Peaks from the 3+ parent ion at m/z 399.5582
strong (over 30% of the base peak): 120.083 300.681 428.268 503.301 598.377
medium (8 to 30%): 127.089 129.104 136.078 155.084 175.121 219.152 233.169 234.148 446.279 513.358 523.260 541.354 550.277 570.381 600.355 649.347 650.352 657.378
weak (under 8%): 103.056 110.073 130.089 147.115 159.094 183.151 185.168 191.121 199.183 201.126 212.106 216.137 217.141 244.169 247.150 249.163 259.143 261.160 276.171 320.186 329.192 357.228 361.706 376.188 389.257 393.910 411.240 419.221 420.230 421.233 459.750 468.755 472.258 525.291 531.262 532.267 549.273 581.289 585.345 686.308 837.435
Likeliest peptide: FLVDHINNPK (0.99)
Mods: none | Calculated monoisotopic mass: 1195.6350 Da | Explained intensity: 24% | Bonds covered: 8 of 9 | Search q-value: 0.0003 | Protein match: LacI family transcriptional regulator (CKN69_06000, A0A2R8A2K4) | Position in protein: 304-313 | Taxon: Carnobacterium divergens | Neutral mass: 1195.653 Da
What each peak is: 110.073 immonium H; 120.083 immonium F; 129.104 y1-18; 130.089 y1-17; 147.115 y1; 233.169 a2; 244.169 y2; 261.160 b2; 361.706 y6^2; 419.221 y7^2; 420.230 b7^2; 459.750 y8-18^2; 468.755 y8^2; 472.258 y4; 585.345 y5; 837.435 y7
Probable second peptide in the scan: RLSALGPGGLTR/3 at m/z 399.91, with 175.121 y1; 276.171 y2; 357.228 b3; 389.257 y3; 428.268 b4; 446.279 y4; 503.301 y5; 541.354 b5; 598.377 b6; 600.355 y6; 657.378 y7

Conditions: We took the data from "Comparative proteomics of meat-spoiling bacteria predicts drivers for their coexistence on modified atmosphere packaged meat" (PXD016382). The sample: material: bacterial cells; medium: meat simulation medium; time: exponential growth phase. The proteins underwent trypsin digestion. Tandem mass spectra were obtained on Q Exactive HF-X by means of HCD fragmentation.